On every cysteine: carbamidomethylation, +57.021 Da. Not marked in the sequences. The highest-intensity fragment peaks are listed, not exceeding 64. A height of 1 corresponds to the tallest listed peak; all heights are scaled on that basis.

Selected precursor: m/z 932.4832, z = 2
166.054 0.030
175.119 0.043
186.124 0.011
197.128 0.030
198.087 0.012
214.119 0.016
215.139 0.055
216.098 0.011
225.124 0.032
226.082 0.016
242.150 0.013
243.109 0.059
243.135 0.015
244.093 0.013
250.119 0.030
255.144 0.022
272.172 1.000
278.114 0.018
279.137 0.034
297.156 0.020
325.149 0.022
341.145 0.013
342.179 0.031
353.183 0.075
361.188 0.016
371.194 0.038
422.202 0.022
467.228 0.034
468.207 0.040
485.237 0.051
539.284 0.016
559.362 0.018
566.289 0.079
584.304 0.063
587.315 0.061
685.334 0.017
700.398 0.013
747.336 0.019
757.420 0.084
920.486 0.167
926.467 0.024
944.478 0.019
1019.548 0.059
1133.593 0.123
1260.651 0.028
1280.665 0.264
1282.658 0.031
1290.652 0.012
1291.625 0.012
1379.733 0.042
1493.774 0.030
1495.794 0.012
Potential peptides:
  EIQNVFNVYGITVDPR: 99%
Formula: C84H130N22O26 | Mass error: -0.4 ppm | Cleavages seen: 12 of 15 | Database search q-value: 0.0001 | Neutral mass: 1862.952 Da | Order taken from the database: E1-I2, T12-D14
What each peak is: y1 at 175.119 | internal-NV-CO at 186.124 | internal-NV at 214.119 | a2 at 215.139 | b2-H2O at 225.124 | internal-IQ at 242.150 | internal-QN at 243.109 | b2 at 243.135 | y2-NH3 at 255.144 | y2 at 272.172 | internal-QNV at 342.179 | b3-H2O at 353.183 | internal-NVF at 361.188 | b3 at 371.194 | b4-H2O at 467.228 | b4-NH3 at 468.207 | b4 at 485.237 | b5-H2O at 566.289 | b5 at 584.304 | y5 at 587.315 | y6 at 700.398 | y7 at 757.420 | y8 at 920.486 | b8-H2O at 926.467 | b8 at 944.478 | y9 at 1019.548 | y10 at 1133.593 | y11 at 1280.665 | y12 at 1379.733 | y13 at 1493.774

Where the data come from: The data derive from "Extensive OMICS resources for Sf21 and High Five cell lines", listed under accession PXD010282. Species in the dataset: Spodoptera frugiperda and Trichoplusia ni. The sample: strain: High Five; material: cells; extract: tryptic peptides, high pH reversed-phase prefractionated; method: MaxQuant Andromeda peak list, HCD FTMS. Digested with trypsin. Fragment peaks have been charge-reduced to 1+ wherever their charge could be determined.